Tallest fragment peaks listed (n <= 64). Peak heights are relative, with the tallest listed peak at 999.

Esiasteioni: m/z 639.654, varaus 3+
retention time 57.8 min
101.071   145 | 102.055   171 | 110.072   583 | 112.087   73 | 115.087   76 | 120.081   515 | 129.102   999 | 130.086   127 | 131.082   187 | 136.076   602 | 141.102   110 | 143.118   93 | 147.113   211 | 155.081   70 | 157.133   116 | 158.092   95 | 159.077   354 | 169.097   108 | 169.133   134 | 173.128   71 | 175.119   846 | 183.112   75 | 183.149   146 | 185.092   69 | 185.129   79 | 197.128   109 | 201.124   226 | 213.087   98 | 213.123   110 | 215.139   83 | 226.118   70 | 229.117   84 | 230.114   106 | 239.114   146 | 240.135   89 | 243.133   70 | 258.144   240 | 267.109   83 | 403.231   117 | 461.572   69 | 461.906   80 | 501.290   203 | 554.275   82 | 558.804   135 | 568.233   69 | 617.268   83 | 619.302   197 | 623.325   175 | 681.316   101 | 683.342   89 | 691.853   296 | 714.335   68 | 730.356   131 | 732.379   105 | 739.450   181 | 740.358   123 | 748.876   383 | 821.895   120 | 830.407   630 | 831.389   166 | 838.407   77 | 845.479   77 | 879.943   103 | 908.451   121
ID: TGVYNHEDRIISELDR, 99%
Modifications: none
Chemical formula: C81H129N25O29
Explained intensity: 59%
Source protein: Centrosomal protein of 120 kDa (CEP120, Q8N960)
Position in protein: 958-973
Measured neutral mass: 1915.940 Da
Ions assigned: 175.119 [y1], 830.407 [y13++], 136.076 [imm(Y)], 110.072 [imm(H)], 748.876 [y12++], 159.077 [b2], 691.853 [y11++], 258.144 [b3], 201.124 [internal IS], 501.290 [y8++], 619.302 [y5], 131.082 [a2], 623.325 [y10++], 102.055 [imm(E)], 239.114 [internal HE-CO], 558.804 [y9++], 740.358 [y12-NH3++], 908.451 [y15++], 821.895 [y13-NH3++], 403.231 [y3], 879.943 [y14++], 158.092 [y1-NH3], 240.135 [b3-H2O], 683.342 [y11-NH3++], 229.117 [internal LD], 267.109 [internal HE], 215.139 [internal EL-CO], 845.479 [y7], 183.112 [internal IS-H2O], 112.087 [imm(R-NH3)], 173.128 [internal IS-CO], 243.133 [internal EL]

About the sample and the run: Sample species: Homo sapiens. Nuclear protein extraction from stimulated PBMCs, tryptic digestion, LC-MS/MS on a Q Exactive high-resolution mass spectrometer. Conditions of this sample: material: peripheral blood mononuclear cells; treatment: inflammatory stimulation; extract: nuclear proteins; method: Q Exactive LC-MS/MS. Protease for the digest: trypsin. Precursors were fragmented using HCD.